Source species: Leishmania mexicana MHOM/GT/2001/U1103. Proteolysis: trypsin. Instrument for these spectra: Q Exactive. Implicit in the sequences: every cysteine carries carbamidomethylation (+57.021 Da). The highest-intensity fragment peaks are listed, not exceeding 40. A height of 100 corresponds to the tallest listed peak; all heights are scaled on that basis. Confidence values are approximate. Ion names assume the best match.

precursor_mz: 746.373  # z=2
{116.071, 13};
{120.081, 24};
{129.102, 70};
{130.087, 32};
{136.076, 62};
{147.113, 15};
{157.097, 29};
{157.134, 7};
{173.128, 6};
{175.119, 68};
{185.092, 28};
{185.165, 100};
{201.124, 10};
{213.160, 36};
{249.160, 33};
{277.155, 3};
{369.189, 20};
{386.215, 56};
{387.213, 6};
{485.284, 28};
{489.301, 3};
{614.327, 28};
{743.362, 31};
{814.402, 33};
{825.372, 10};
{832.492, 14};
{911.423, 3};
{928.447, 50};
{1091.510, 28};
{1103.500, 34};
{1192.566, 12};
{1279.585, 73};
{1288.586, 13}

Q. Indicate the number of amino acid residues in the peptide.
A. 13 residues long.

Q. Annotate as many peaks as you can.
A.
| m/z | ion |
|---|---|
| 175.119 | y1 |
| 386.215 | y3 |
| 485.284 | y4 |
| 614.327 | y5 |
| 743.362 | y6 |
| 814.402 | y7 |
| 928.447 | y8 |
| 1091.510 | y9 |
| 1192.566 | y10 |
| 1279.585 | y11 |
| 213.160 | b2 |
| 369.189 | y3-NH3 |
| 911.423 | y8-NH3 |
| 185.165 | a2 |
| 173.128 | int IS-CO |
| 201.124 | int IS |
| 136.076 | immonium Y |

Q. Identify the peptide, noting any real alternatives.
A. VISTYNAEEVPNR - 0.99

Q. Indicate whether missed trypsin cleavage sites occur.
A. None.